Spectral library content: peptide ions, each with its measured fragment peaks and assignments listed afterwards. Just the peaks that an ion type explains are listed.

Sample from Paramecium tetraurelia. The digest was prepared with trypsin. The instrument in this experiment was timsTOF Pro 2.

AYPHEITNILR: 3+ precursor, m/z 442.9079
110.071 238 immonium H
136.075 999 immonium Y
175.118 124 y1
207.111 512 a2
215.138 35 int IT
235.120 382 int PH
288.199 52 y2
364.161 49 int PHE
401.286 81 y3
515.330 58 y4
616.376 84 y5
729.462 101 y6
858.498 853 y7
995.560 349 y8
1092.614 126 y9
Match confidence: 0.90

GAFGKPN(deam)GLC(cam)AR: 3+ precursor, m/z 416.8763
101.071 201 a2
120.080 337 immonium F
129.066 108 b2
175.118 21 y1
186.123 192 int GK
246.156 14 y2
383.192 14 int PN(deam)GL
406.184 89 y3
487.244 17 y9^2+
576.288 228 y5
691.312 73 y6
771.346 26 y7-17
788.368 999 y7
Match confidence: 0.99